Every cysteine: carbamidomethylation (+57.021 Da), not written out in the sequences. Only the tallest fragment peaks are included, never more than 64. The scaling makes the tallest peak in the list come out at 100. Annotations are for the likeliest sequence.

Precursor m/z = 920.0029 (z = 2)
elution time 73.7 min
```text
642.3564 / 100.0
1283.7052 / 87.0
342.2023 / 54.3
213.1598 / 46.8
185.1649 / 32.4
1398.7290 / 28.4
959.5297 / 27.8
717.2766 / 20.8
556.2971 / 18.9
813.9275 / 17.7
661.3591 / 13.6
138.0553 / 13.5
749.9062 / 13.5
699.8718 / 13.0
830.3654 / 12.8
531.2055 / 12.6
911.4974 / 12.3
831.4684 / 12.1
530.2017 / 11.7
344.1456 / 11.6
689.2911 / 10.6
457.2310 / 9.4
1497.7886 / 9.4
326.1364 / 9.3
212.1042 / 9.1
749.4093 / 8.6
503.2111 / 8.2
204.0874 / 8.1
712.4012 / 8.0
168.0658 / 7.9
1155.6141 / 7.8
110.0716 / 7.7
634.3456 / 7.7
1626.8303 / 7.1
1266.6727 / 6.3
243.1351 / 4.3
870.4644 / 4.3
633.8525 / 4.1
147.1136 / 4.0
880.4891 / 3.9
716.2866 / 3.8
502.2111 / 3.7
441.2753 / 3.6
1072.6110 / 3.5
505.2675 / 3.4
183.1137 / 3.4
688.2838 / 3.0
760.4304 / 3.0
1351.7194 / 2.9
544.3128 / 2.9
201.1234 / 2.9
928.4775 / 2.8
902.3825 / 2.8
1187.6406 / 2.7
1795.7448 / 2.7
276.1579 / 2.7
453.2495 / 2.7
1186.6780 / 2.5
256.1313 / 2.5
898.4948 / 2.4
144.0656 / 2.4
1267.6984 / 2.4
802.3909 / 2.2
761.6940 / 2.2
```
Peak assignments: 147.1136 [y1 +K], 276.1579 [y2 +E], 505.2675 [y4 +TQ], 661.3591 [y5 +R], 760.4304 [y6 +V], 831.4684 [y7 +A], 959.5297 [y8 +Q], 1072.6110 [y9 +I], 1283.7052 [y11 +PN], 642.3564 [y11^2], 1398.7290 [y12 +D], 699.8718 [y12^2], 1497.7886 [y13 +V], 749.4093 [y13^2], 1626.8303 [y14 +E], 813.9275 [y14^2], 870.4644 [y15^2 +L], 213.1598 [b2 +VL], 342.2023 [b3 +E], 441.2753 [b4 +V], 556.2971 [b5 +D], 880.4891 [b8 +PNI], 1266.6727 [y11-17], 633.8525 [y11-17^2], 185.1649 [a2], 911.4974 [parent-17^2], 212.1042 [int PN], 243.1351 [int LE], 326.1364 [int EVD-18], 344.1456 [int EVD], 457.2310 [int LEVD], 749.9062 [y13^2 M+1]
Shortlist:
1. VLEVDPNIQAVRTQEK (confident)
Formula: C79H135N23O27
Share of listed intensity explained: 75%
Bonds covered: 13 of 15

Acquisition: Taxonomy: Homo sapiens. Sample details: method: Q Exactive, LC-MS/MS. How were the ions fragmented? By HCD.